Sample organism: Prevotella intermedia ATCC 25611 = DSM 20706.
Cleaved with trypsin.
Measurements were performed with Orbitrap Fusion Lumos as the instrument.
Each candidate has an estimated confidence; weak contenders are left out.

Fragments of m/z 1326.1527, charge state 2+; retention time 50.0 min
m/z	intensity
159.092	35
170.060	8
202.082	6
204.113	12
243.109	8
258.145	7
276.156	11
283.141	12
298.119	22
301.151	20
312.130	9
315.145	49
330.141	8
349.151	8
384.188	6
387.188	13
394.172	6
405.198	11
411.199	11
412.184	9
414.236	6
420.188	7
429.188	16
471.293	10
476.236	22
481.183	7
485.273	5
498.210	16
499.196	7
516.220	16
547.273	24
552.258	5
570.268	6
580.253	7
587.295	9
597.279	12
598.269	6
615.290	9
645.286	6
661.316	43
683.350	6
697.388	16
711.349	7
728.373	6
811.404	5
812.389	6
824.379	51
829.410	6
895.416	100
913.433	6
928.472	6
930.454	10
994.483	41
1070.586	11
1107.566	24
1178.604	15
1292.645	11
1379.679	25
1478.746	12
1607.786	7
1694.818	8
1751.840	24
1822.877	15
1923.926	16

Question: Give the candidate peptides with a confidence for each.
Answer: WQNSVLTAGSEVSNALVAYNAAEEK
Reliability: 0.99

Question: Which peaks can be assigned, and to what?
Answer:
  276.156 y(2)+
  405.198 y(3)+
  476.236 y(4)+
  547.273 y(5)+
  661.316 y(6)+
  824.379 y(7)+
  895.416 y(8)+
  994.483 y(9)+
  1107.566 y(10)+
  1178.604 y(11)+
  1292.645 y(12)+
  1379.679 y(13)+
  1478.746 y(14)+
  1607.786 y(15)+
  1694.818 y(16)+
  1751.840 y(17)+
  1822.877 y(18)+
  1923.926 y(19)+
  315.145 b(2)+
  429.188 b(3)+
  516.220 b(4)+
  615.290 b(5)+
  728.373 b(6)+
  258.145 y(2)-H2O+
  387.188 y(3)-H2O+
  298.119 b(2)-NH3+
  498.210 b(4)-H2O+
  499.196 b(4)-NH3+
  597.279 b(5)-H2O+
  711.349 b(6)-NH3+
  811.404 b(7)-H2O+
  812.389 b(7)-NH3+
  587.295 a(5)+
  202.082 int NS
  243.109 int QN
  283.141 int NSV-H2O
  301.151 int NSV
  312.130 int QNS-H2O
  330.141 int QNS
  349.151 int AYN
  414.236 int NSVL
  420.188 int AYNA
  159.092 immonium W

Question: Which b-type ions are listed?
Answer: b2, b3, b4, b5 and b6.

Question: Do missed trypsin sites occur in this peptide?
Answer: Zero missed sites.

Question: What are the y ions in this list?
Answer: y2, y3, y4, y5, y6, y7, y8, y9, y10, y11, y12, y13, y14, y15, y16, y17, y18 and y19.

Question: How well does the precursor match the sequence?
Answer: Against the calculated m/z of 1326.1510, the error is +1.3 ppm.